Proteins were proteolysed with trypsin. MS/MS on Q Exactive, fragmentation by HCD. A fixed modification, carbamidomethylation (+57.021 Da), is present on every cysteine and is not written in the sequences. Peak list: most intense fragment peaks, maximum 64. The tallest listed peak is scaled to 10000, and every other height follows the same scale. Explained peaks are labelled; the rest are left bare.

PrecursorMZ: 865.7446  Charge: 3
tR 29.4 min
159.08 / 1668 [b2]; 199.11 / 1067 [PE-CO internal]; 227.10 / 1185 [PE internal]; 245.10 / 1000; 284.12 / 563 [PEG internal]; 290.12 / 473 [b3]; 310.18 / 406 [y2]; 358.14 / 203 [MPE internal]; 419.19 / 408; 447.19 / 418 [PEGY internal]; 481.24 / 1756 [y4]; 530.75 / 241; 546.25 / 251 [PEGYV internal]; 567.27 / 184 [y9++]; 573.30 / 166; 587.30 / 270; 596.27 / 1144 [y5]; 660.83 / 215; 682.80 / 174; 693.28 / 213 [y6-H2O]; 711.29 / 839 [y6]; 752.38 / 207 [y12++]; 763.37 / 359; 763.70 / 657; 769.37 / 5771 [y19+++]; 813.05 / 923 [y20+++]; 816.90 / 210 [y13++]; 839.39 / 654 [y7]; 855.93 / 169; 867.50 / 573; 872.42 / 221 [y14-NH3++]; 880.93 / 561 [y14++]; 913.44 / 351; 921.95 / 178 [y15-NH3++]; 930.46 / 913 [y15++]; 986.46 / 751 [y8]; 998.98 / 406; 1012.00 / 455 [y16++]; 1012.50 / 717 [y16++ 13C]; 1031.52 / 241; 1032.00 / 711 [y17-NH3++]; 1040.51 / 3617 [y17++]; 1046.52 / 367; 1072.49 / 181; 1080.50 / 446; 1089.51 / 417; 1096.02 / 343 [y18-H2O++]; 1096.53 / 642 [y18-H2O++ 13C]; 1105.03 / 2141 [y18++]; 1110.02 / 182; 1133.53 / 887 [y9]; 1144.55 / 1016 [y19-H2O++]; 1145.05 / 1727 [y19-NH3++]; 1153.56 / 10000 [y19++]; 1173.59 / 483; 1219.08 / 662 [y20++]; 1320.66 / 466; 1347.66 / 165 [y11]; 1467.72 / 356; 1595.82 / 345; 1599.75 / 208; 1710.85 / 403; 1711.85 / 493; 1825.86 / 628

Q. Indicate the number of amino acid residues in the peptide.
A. Number of residues: 22.

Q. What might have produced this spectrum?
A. SAMPEGYVQERTIFFKDDGNYK
Conf.: 99%